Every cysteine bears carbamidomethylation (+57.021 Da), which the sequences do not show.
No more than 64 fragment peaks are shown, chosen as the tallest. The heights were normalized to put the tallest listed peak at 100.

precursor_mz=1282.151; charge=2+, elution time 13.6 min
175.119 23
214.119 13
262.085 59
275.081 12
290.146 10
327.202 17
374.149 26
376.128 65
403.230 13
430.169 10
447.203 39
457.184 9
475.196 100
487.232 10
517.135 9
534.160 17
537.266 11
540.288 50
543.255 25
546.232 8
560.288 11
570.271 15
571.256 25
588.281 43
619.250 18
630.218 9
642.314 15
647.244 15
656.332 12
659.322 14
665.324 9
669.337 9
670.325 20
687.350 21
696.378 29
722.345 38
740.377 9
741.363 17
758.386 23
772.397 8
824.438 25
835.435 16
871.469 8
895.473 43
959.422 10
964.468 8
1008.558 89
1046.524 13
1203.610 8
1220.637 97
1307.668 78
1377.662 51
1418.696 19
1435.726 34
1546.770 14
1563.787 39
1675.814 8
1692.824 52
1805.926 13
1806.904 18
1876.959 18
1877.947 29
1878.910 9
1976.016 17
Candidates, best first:
1. TCNVLVALEQQSPDIAQGVHLDR, probability 0.99
Modified residues: only the fixed ones
Monoisotopic mass: 2562.2860 Da
Explained intensity: 78%
Cleavages seen: 19 of 22
Precursor neutral mass: 2562.287 Da
What each peak is: y1 (175.119), y2 (290.146), y3 (403.230), y4 (540.288), y6 (696.378), y7 (824.438), y8 (895.473), y9 (1008.558), y11 (1220.637), y12 (1307.668), y13 (1435.726), y14 (1563.787), y15 (1692.824), y16 (1805.926), y17 (1876.959), y18 (1976.016), b2 (262.085), b3 (376.128), b4 (475.196), b5 (588.281), b6 (687.350), b7 (758.386), b8 (871.469), y11-NH3 (1203.610), y13-NH3 (1418.696), y14-NH3 (1546.770), y15-NH3 (1675.814), b4-H2O (457.184), b5-H2O (570.271), b5-NH3 (571.256), b6-H2O (669.337), b6-NH3 (670.325), b7-H2O (740.377), b7-NH3 (741.363), a4 (447.203), a5 (560.288), int NV (214.119), int CN (275.081), int NVL (327.202), int CNV (374.149), int CNVL (487.232), y17 iso1 (1877.947)

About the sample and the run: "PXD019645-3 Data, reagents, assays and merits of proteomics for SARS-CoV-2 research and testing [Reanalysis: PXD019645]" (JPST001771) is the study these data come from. Experimental condition: material: cells. Proteolytic enzyme: trypsin. MS used: Orbitrap Fusion Lumos.